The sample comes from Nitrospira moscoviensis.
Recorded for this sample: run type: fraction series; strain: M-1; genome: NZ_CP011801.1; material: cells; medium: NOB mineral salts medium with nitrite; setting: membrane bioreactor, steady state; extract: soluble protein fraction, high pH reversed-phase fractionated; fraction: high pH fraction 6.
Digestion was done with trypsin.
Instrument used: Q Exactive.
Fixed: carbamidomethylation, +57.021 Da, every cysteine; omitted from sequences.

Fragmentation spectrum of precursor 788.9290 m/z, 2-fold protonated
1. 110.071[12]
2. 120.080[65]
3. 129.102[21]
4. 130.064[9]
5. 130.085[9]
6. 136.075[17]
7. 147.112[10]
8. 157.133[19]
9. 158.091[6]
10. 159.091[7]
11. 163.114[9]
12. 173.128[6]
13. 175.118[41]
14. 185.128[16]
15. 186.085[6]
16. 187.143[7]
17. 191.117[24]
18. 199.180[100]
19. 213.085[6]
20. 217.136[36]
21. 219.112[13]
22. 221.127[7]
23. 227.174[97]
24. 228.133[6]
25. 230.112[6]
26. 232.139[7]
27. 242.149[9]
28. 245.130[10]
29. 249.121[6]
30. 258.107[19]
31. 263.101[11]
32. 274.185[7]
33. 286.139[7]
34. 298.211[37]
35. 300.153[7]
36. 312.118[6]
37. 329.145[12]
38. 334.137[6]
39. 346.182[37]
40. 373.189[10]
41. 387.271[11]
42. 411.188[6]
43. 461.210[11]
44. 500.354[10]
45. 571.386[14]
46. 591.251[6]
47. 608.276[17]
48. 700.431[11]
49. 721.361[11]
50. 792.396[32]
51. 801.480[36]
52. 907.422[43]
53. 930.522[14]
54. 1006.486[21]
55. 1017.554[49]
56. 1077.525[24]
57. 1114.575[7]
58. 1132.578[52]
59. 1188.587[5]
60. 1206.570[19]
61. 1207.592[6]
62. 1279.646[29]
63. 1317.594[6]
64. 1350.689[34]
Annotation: 175.118 (y1); 274.185 (y2); 387.271 (y3); 500.354 (y4); 571.386 (y5); 700.431 (y6); 801.480 (y7); 930.522 (y8); 1017.554 (y9); 1132.578 (y10); 1279.646 (y11); 1350.689 (y12); 227.174 (b2); 298.211 (b3); 158.091 (y1-17); 1114.575 (y10-18); 199.180 (a2); 157.133 (internal-LA-28); 185.128 (internal-LA); 191.117 (internal-AF-28); 219.112 (internal-AF); 263.101 (internal-FD); 334.137 (internal-AFD); 120.080 (imm F)
Top candidate: LLAFDSETEALLVR [99%]
Modifications: none; Chemical formula: C71H117N17O23; Calculated mass: 1575.8508 Da; Precursor mass error: -4.7 ppm; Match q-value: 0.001; Protein match: Uncharacterized protein (NITMOv2_1962, A0A0K2GBY4); Species: Nitrospira moscoviensis